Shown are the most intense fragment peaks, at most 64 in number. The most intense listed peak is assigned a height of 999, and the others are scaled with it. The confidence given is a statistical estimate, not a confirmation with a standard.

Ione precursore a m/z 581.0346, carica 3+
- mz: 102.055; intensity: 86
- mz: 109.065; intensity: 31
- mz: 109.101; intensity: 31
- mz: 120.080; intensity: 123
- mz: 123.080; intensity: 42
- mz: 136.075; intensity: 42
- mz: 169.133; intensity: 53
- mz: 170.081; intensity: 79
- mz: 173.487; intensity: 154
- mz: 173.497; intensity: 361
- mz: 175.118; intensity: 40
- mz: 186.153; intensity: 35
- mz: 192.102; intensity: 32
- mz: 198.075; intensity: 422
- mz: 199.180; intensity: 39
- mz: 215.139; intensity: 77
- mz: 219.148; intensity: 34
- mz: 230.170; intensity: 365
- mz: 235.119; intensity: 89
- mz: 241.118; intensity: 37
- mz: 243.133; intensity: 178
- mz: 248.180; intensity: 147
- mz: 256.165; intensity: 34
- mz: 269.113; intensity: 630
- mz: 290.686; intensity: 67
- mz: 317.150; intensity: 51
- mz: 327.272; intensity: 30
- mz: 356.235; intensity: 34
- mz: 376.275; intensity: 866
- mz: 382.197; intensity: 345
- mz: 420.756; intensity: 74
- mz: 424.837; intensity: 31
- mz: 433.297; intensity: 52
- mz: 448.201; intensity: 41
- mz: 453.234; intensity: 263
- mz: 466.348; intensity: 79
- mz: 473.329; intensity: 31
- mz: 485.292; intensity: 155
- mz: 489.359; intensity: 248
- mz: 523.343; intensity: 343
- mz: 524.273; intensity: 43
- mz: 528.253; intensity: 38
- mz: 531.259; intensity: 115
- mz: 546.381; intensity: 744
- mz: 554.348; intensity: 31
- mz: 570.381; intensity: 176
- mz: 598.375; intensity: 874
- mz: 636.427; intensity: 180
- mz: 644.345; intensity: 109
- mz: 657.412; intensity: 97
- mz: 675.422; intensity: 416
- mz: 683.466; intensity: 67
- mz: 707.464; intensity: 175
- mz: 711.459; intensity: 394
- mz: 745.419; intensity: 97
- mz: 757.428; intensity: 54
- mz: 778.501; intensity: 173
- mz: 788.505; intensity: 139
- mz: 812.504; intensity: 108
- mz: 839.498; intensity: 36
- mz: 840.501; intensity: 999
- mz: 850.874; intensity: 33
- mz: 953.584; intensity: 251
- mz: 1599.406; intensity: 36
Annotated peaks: y1 +K(tmt) 376.275, y2 +L 489.359, y3 +G 546.381, y4 +E 675.422, y5 +L 788.505, b3 +(tmt)-GPT 485.292, b4 +L 598.375, b5 +I 711.459, b6 +E 840.501, b7 +L 953.584, y4-H2O 657.412, a4 570.381, a5 683.466, a6 812.504, internal TL 215.139, internal IE 243.133, E immonium 102.055, intact tag 230.170
Sequence: (tmt)-GPTLIELLEGLK(tmt)
Certainty: firm
Close rivals: none in contention
Modified residues: a TMT 6/10/11-plex tag on the N-terminus and a TMT 6/10/11-plex tag on K12 | Mass error: +1.0 ppm | Share of listed intensity explained: 55% | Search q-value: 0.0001 | Order not shown by the fragments: G1-T3

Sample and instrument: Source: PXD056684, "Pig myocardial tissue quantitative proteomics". The origin of the sample is Sus scrofa domesticus. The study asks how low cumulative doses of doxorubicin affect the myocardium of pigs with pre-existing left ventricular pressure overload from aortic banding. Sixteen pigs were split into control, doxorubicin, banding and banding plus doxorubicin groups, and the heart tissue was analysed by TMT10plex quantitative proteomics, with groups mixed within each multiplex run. Sample conditions: strain: Large White; material: myocardial tissue. Protease for the digest: trypsin. Spectra from Orbitrap Fusion, fragmentation method HCD.